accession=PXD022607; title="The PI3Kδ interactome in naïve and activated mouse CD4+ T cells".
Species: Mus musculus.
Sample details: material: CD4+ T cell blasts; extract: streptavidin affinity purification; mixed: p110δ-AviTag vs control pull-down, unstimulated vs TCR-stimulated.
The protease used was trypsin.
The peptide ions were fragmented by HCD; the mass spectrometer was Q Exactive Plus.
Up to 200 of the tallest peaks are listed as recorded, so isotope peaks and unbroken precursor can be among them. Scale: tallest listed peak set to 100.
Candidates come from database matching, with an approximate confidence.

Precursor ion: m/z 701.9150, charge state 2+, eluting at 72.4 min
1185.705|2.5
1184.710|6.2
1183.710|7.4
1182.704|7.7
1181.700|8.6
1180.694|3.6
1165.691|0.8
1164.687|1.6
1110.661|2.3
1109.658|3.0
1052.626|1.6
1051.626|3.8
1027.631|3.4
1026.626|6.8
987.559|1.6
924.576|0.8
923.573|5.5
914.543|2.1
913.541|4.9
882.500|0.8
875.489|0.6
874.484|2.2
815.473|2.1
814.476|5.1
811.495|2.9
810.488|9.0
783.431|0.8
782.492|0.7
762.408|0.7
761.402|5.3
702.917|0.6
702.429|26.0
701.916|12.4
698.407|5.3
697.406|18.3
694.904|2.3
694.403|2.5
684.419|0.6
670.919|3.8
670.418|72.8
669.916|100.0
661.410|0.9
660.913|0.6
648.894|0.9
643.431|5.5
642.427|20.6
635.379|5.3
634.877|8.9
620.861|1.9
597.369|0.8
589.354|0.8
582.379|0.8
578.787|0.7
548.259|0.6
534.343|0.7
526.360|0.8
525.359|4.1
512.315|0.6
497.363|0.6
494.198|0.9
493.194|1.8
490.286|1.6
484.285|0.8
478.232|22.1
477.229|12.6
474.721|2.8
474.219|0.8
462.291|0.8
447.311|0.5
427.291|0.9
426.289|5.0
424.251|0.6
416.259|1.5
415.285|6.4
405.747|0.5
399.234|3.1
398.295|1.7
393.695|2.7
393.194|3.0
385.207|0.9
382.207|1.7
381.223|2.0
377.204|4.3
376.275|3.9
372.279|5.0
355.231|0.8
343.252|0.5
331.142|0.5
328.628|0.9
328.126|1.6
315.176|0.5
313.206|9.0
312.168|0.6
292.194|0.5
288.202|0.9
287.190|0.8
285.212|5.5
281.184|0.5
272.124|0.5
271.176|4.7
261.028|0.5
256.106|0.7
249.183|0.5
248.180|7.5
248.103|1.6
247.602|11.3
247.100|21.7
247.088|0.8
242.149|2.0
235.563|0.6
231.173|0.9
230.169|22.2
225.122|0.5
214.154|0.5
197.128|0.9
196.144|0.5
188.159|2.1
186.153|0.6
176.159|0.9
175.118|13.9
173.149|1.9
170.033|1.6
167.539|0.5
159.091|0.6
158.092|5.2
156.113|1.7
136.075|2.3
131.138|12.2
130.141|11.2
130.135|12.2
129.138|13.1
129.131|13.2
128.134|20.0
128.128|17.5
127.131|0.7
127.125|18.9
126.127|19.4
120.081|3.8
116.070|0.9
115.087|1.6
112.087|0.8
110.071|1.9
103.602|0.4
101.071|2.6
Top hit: [+229.1629]-M[+15.9949]LVGDIIQIR
Reliability: 0.99
Close rivals: none in contention
Modifications: a TMT 6/10/11-plex tag on the N-terminus and oxidation on M1; Elemental formula: C59[13C]4H112N15[15N]O17S; Mass error: -4.4 ppm; Matched intensity: 67%; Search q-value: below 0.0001
Assigned peaks:
precursor-CH4SO 2+	669.916
precursor-CH4SO 2+ isotope	670.418
whole tag	230.169
y5	642.427
tag reporter	128.134
tag reporter	126.127
tag reporter	127.125
b5-CH4SO	697.406
tag reporter	128.128
y1	175.118
tag reporter	129.131
tag reporter	129.138
precursor 2+	701.916
tag reporter	131.138
tag reporter	130.135
tag reporter	130.141
b6-CH4SO	810.488
y5-NH3 2+	313.206
y9	1026.626
y5 isotope	643.431
b7-CH4SO	923.573
b5-CH4SO isotope	698.407
b5	761.402
y1-NH3	158.092
y7	814.476
b2-CH4SO	426.289
y8	913.541
y2-NH3	271.176
b1	377.204
b3-CH4SO	525.359
b8-CH4SO	1051.626
precursor-CH4SO 2+ 2nd isotope	670.919
y9 isotope	1027.631
y3-NH3	399.234
b6-CH4SO isotope	811.495
Q immonium	101.071
b6	874.484
y8 isotope	914.543
y7 isotope	815.473
b2	490.286
b8-CH4SO isotope	1052.626
y3	416.259
whole tag isotope	231.173
b2-CH4SO isotope	427.291
y2	288.202
internal LVGD	385.207
a2	462.291
R-NH3 immonium	112.087
internal IIQ	355.231
b3	589.354
b4-CH4SO	582.379
b7-CH4SO isotope	924.576
b3-CH4SO isotope	526.360
tag reporter	127.131
b5 isotope	762.408
b6 isotope	875.489
y4-NH3	512.315
internal VGD	272.124